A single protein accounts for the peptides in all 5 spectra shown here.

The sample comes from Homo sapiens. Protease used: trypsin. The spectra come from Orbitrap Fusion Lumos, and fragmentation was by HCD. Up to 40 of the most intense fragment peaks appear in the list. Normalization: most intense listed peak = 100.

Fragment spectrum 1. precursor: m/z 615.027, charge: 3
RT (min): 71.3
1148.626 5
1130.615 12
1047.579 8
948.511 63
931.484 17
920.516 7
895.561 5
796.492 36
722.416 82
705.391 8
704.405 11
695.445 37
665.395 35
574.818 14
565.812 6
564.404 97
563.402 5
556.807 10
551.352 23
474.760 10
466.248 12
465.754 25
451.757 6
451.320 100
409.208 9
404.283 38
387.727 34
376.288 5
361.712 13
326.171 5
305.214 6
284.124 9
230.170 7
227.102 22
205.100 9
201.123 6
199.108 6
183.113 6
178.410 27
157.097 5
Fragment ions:
183.11: int. VT-H2O
199.11: int. PE-CO
201.12: int. VT
227.10: int. PE
284.12: int. GPE
305.21: intact tag
326.17: int. PEV
376.29: a(1)+
404.28: b(1)+
451.32: y(1)+
551.35: b(2)+
564.40: y(2)+
665.40: b(3)+
695.45: y(3)+
704.41: b(4)-H2O+
705.39: b(4)-NH3+
722.42: b(4)+
796.49: y(4)+
895.56: y(5)+
920.52: a(6)+
931.48: b(6)-NH3+
948.51: b(6)+
1047.58: b(7)+
1130.62: b(8)-H2O+
1148.63: b(8)+
Peptide: [+304.2071]-VFNGPEVTMLK[+304.2071]
Confidence: firm

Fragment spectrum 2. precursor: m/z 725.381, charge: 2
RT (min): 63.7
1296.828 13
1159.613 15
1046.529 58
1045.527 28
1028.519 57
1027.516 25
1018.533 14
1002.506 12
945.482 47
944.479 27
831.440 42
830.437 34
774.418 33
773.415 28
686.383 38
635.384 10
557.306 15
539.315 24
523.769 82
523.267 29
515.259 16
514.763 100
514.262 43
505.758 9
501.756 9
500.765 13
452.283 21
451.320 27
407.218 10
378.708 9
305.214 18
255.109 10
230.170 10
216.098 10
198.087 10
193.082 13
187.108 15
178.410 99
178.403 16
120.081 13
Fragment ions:
120.08: imm(F)
193.08: y(2)+
305.21: intact tag
452.28: b(1)+
539.32: b(2)+
686.38: b(3)+
773.42: b(4)+
830.44: b(5)+
944.48: b(6)+
1027.52: b(7)-H2O+
1045.53: b(7)+
Peptide: [+304.2071]-FSFSGNTLVSS
Confidence: firm

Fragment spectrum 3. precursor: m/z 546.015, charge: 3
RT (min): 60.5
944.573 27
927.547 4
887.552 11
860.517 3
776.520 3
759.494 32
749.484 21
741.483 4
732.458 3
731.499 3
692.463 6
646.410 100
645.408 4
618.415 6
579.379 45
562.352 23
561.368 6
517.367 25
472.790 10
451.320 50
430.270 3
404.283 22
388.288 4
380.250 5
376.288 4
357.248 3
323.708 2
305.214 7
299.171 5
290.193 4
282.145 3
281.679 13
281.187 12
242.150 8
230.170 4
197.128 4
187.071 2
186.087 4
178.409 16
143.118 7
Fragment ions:
186.09: int. QG
242.15: int. LQ
281.68: y(2)-NH3++
290.19: y(2)++
299.17: int. LQG
305.21: intact tag
376.29: a(1)+
404.28: b(1)+
451.32: y(1)+
517.37: b(2)+
561.37: y(2)-H2O+
562.35: y(2)-NH3+
579.38: y(2)+
618.42: a(3)+
646.41: b(3)+
692.46: y(3)+
731.50: a(4)+
732.46: y(4)-NH3+
741.48: b(4)-H2O+
749.48: y(4)+
759.49: b(4)+
860.52: y(5)-NH3+
887.55: b(5)+
927.55: b(6)-NH3+
944.57: b(6)+
Peptide: [+304.2071]-VLELQGLQK[+304.2071]
Confidence: firm

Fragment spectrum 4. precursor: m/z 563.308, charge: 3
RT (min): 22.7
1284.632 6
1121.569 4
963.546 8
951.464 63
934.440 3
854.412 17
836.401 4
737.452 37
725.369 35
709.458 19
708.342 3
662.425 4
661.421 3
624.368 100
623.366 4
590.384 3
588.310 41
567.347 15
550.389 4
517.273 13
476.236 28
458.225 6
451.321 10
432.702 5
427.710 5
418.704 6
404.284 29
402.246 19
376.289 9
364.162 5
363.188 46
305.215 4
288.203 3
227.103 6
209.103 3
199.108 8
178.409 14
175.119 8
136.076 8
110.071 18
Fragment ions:
110.07: imm(H)
136.08: imm(Y)
175.12: y(1)+
199.11: int. PE-CO
209.10: int. HA
227.10: int. PE
288.20: y(2)+
305.22: intact tag
363.19: y(6)++
364.16: int. PEH
376.29: a(1)+
402.25: y(3)+
404.28: b(1)+
418.70: y(7)-H2O++
427.71: y(7)++
476.24: y(8)++
517.27: y(4)+
567.35: b(2)+
588.31: y(5)+
624.37: b(3)+
708.34: y(6)-NH3+
709.46: a(4)+
725.37: y(6)+
737.45: b(4)+
836.40: y(7)-H2O+
854.41: y(7)+
934.44: y(8)-NH3+
951.46: y(8)+
963.55: b(6)+
1121.57: y(10)+
1284.63: y(11)+
Peptide: [+304.2071]-VYGIPEHADNLR
Confidence: firm

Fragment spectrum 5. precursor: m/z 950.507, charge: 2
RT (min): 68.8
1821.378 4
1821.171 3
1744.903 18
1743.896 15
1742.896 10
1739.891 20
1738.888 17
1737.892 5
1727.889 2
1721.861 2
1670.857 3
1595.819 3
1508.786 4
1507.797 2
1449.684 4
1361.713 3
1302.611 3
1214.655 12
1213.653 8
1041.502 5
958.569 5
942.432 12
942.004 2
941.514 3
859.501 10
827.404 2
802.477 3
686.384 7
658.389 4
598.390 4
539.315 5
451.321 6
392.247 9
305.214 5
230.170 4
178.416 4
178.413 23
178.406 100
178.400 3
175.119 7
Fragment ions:
305.21: intact tag
392.25: b(1)+
451.32: y(1)+
539.32: b(2)+
598.39: y(2)+
802.48: y(4)+
827.40: b(5)+
859.50: y(5)+
942.43: b(6)+
958.57: y(6)+
1041.50: b(7)+
1302.61: b(10)+
1449.68: b(11)+
Peptide: [+304.2071]-SFC[+57.0215]GADVGGFFK[+304.2071]
Confidence: good

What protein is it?
Neutral alpha-glucosidase AB (GANAB, Q14697).

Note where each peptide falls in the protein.
VLELQGLQK (88-96), VYGIPEHADNLR (256-267), VFNGPEVTMLK (548-558), SFCGADVGGFFK (642-653), FSFSGNTLVSS (865-875).

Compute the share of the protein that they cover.
Coverage by residue: 55 of 944 (6%).